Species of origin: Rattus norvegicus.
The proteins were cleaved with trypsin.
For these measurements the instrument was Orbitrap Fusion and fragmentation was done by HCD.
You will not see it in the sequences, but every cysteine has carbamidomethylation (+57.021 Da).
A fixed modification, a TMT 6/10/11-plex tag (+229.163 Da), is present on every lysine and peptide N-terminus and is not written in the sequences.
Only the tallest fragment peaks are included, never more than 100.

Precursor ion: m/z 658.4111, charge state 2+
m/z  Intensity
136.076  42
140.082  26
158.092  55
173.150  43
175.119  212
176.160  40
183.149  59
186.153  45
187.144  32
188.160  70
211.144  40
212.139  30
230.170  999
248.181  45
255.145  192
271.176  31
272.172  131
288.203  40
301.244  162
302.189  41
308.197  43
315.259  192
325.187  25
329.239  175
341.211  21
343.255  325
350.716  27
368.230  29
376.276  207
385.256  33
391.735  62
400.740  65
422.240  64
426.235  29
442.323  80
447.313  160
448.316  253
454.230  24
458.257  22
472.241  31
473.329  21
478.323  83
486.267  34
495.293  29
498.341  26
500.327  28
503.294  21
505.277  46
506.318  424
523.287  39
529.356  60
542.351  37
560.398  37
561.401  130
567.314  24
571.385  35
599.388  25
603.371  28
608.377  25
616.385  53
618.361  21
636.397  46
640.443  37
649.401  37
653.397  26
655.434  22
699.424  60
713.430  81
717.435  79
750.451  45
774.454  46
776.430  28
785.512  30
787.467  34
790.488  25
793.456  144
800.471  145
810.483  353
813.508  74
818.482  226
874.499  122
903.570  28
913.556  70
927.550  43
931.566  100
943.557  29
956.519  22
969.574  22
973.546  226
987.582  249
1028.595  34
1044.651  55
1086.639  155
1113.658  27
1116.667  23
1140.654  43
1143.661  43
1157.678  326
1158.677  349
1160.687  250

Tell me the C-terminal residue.
Arginine [R].

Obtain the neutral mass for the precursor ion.
Taking the proton mass 1.00728 off the m/z and then multiplying by 2 gives 1314.808 Da.

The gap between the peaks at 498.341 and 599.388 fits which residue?
Subtraction gives 101.047, which matches the residue mass of threonine (T) (101.048).

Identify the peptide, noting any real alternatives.
VLSSTTLLPR - near certain, 99%

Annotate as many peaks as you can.
158.09 y1-NH3, 175.12 y1, 230.17 cleaved tag, 255.15 y2-NH3, 272.17 y2, 301.24 a1, 329.24 b1, 368.23 y3-NH3, 385.26 y3, 442.32 b2, 498.34 y4, 529.36 b3, 599.39 y5, 616.39 b4, 649.40 prec-H2O++, 699.42 b5-H2O, 717.44 b5, 787.47 y7, 790.49 a6, 800.47 b6-H2O, 818.48 b6, 874.50 y8, 903.57 a7, 913.56 b7-H2O, 931.57 b7, 969.57 y9-H2O, 987.58 y9, 1044.65 b8
Further peaks fit a co-eluting peptide: LYPPLNTIR (2+), giving 288.20 y2, 503.29 y4, 506.32 b2, 603.37 b3, 713.43 y6, 810.48 y7, 813.51 b5, 927.55 b6, 973.55 y8, 1028.60 b7